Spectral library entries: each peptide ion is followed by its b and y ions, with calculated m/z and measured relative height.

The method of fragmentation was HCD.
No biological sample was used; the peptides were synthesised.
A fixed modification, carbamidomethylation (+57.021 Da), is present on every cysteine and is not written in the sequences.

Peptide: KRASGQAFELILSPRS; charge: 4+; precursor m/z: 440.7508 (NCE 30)
* 106.050 <5> y(1)
* 180.106 <3> y(3)++
* 223.622 <4> y(4)++
* 280.164 <4> y(5)++
* 336.706 <2> y(6)++
* 350.198 <7> b(7)++
* 359.204 <36> y(3)
* 401.228 <2> b(11)+++
* 423.733 <15> b(8)++
* 446.236 <66> y(4)
* 457.769 <2> y(8)++
* 488.254 <70> b(9)++
* 531.303 <10> y(9)++
* 544.796 <81> b(10)++
* 559.320 <100> y(5)
* 601.338 <14> b(11)++
* 628.353 <4> b(6)
* 672.404 <9> y(6)
* 699.390 <5> b(7)
* 785.488 <1> y(7)
* 846.458 <2> b(8)
* 975.501 <8> b(9)
* 1088.585 <4> b(10)

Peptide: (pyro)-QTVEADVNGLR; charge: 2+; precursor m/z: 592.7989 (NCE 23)
* 175.119 <20> y(1)
* 312.155 <21> b(3)
* 345.224 <20> y(3)
* 437.225 <17> y(8)++
* 441.198 <68> b(4)
* 459.267 <49> y(4)
* 486.759 <14> y(9)++
* 512.235 <25> b(5)
* 558.336 <29> y(5)
* 627.262 <23> b(6)
* 673.363 <96> y(6)
* 744.400 <100> y(7)
* 873.442 <45> y(8)

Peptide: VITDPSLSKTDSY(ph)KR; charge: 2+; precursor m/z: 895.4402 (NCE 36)
* 175.119 <20> y(1)
* 213.160 <21> b(2)
* 632.800 <5> y(10)++
* 633.276 <29> y(4)
* 681.327 <100> y(11)++
* 738.840 <5> y(12)++
* 748.303 <5> y(5)
* 789.364 <5> y(13)++
* 849.350 <22> y(6)
* 977.445 <19> y(7)
* 1064.477 <32> y(8)
* 1177.561 <7> y(9)
* 1264.593 <4> y(10)
* 1361.646 <29> y(11)

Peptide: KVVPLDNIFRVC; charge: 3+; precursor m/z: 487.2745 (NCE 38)
* 179.048 <19> y(1)
* 228.171 <3> b(2)
* 278.117 <12> y(2)
* 327.239 <39> b(3)
* 424.292 <14> b(4)
* 434.218 <25> y(3)
* 537.376 <7> b(5)
* 581.286 <100> y(4)
* 652.403 <11> b(6)
* 694.370 <12> y(5)
* 766.446 <10> b(7)
* 808.413 <9> y(6)
* 923.440 <5> y(7)

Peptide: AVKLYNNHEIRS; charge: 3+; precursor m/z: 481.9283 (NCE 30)
* 106.050 <7> y(1)
* 171.113 <26> b(2)
* 262.151 <5> y(2)
* 299.208 <2> b(3)
* 321.172 <10> y(5)++
* 375.235 <20> y(3)
* 378.193 <5> y(6)++
* 412.292 <6> b(4)
* 435.215 <8> y(7)++
* 504.278 <22> y(4)
* 516.747 <45> y(8)++
* 535.275 <2> b(9)++
* 573.289 <63> y(9)++
* 575.355 <2> b(5)
* 637.336 <100> y(10)++
* 641.337 <8> y(5)
* 686.870 <4> y(11)++
* 689.398 <2> b(6)
* 755.379 <5> y(6)
* 869.422 <8> y(7)
* 1032.486 <7> y(8)
* 1145.570 <4> y(9)

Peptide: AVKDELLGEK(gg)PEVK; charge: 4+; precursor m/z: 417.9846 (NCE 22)
* 147.113 <12> y(1)
* 171.113 <3> b(2)
* 236.642 <2> y(4)++
* 246.181 <100> y(2)
* 328.684 <2> b(6)++
* 338.526 <3> y(8)+++
* 357.711 <4> y(5)++
* 385.226 <2> b(7)++
* 413.737 <1> b(8)++
* 414.235 <2> b(4)
* 422.232 <6> y(6)++
* 450.743 <28> y(7)++
* 472.277 <17> y(4)
* 500.275 <5> y(12)+++
* 507.285 <19> y(8)++
* 508.275 <2> b(13)+++
* 533.298 <5> y(13)+++
* 543.277 <14> b(5)
* 599.327 <1> b(10)++
* 656.361 <23> b(6)
* 714.414 <4> y(5)
* 843.457 <1> y(6)
* 900.479 <2> y(7)

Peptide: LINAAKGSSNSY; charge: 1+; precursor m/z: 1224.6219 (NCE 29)
* 227.175 <10> b(2)
* 341.218 <40> b(3)
* 412.255 <61> b(4)
* 483.293 <59> b(5)
* 611.388 <18> b(6)
* 614.242 <3> y(6)
* 668.409 <38> b(7)
* 742.337 <100> y(7)
* 755.441 <34> b(8)
* 813.374 <40> y(8)
* 842.473 <12> b(9)
* 884.411 <20> y(9)
* 956.516 <20> b(10)
* 998.454 <32> y(10)
* 1043.548 <16> b(11)
* 1111.538 <3> y(11)

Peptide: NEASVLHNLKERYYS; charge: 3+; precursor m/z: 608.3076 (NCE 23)
* 244.093 <61> b(2)
* 315.130 <18> b(3)
* 402.162 <4> b(4)
* 536.775 <4> y(8)++
* 588.278 <1> y(4)
* 605.304 <10> y(9)++
* 661.846 <15> y(10)++
* 711.380 <11> y(11)++
* 717.320 <2> y(5)
* 754.896 <47> y(12)++
* 790.415 <100> y(13)++
* 845.415 <1> y(6)
* 854.936 <5> y(14)++